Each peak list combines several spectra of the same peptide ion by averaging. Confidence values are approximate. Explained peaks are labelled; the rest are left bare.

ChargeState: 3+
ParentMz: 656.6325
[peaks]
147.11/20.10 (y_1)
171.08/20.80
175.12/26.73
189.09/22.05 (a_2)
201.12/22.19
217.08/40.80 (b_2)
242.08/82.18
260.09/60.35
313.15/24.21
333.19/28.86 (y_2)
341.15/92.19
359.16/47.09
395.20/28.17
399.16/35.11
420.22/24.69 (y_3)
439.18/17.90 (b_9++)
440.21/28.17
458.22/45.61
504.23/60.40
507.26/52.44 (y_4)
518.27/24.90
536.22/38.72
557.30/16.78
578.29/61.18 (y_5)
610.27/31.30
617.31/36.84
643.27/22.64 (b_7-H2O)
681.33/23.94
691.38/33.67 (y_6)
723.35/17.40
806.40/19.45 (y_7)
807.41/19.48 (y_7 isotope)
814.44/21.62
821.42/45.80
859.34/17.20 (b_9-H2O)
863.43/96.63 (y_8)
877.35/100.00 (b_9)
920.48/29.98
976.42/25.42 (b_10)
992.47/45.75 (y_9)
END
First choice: TDGDKGSTDVEGDLASSWK, secure, 99%
Elemental formula: C81H126N22O35 | Intensity explained: 43% | Protein: Probable D,D-dipeptide-binding periplasmic protein DdpA (ddpA, P76128) | Location: 69-87 | Species: Escherichia coli | Order not shown by the fragments: T1-D2, G3-D9

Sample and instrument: The sample originates from Escherichia coli. The fragments were produced by HCD.